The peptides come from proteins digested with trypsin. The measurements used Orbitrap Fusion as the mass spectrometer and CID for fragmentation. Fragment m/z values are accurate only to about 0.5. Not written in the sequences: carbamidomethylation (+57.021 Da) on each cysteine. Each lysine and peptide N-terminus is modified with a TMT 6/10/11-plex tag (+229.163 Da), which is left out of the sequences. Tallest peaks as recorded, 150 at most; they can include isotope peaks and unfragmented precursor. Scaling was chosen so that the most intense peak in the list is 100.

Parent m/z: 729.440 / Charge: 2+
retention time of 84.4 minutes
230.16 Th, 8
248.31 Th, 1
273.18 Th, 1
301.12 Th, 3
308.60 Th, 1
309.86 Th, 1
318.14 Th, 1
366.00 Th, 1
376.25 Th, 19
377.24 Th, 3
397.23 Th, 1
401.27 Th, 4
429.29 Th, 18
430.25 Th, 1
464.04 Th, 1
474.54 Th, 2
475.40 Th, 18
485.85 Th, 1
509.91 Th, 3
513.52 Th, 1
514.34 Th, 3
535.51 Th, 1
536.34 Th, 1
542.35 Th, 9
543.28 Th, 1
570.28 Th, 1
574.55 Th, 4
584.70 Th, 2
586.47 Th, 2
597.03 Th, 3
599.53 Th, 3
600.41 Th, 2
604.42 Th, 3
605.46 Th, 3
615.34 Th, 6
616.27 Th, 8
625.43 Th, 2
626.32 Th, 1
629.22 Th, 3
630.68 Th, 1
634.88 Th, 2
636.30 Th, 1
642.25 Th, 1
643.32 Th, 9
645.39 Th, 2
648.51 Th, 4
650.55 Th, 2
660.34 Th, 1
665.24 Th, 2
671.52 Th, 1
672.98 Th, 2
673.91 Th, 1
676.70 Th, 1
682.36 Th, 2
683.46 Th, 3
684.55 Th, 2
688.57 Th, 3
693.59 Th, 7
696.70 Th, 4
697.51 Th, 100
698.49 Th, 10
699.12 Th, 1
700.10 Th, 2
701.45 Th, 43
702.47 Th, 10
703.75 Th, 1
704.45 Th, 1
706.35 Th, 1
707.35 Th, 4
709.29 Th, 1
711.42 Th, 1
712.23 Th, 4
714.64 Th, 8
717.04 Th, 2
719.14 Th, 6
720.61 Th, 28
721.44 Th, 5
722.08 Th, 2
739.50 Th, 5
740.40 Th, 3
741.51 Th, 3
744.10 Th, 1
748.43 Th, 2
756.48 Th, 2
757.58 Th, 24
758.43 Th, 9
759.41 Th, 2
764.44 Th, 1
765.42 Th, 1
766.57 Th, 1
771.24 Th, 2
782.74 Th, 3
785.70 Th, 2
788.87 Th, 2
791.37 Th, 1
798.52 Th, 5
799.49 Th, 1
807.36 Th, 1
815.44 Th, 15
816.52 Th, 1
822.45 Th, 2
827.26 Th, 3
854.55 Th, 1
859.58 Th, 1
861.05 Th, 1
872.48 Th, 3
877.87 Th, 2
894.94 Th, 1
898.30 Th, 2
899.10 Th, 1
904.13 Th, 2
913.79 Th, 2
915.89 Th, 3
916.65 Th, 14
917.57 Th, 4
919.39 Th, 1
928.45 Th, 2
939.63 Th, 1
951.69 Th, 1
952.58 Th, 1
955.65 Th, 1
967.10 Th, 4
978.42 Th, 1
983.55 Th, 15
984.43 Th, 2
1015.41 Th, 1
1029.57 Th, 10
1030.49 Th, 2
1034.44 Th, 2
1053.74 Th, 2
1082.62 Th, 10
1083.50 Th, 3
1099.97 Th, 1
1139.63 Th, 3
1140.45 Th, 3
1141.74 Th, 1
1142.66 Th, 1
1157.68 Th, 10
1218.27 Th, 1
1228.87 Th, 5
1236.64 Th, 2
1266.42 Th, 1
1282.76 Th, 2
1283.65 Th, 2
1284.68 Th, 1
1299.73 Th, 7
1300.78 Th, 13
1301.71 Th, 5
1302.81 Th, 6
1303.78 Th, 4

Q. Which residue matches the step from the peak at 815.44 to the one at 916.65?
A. The two peaks differ by 101.21; this matches threonine (T), residue mass 101.05.

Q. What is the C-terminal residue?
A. That is lysine (K).

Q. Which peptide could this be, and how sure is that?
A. AQLTNPEVK, probability 99%

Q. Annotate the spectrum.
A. b_1 301.12, y_1 376.25, y_1 M+1 377.24, a_2 401.27, b_2 429.29, b_2 M+1 430.25, y_2 475.40, a_3 514.34, b_3 542.35, b_3 M+1 543.28, y_3-H2O 586.47, y_3 604.42, b_4 643.32, y_4-H2O 683.46, y_4-H2O M+1 684.55, y_4 701.45, y_4 M+1 702.47, parent-H2O++ 720.61, b_5-H2O 739.50, b_5 757.58, b_5 M+1 758.43, y_5-NH3 798.52, y_5-NH3 M+1 799.49, y_5 815.44, y_5 M+1 816.52, y_6 916.65, y_6 M+1 917.57, b_7 983.55, b_7 M+1 984.43, y_7 1029.57, y_7 M+1 1030.49, b_8 1082.62, b_8 M+1 1083.50, y_8-H2O 1139.63, y_8-H2O M+1 1140.45, y_8 1157.68

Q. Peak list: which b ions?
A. b1, b2, b3, b4, b5, b7 and b8.

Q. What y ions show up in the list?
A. y1, y2, y3, y4, y5, y6, y7 and y8.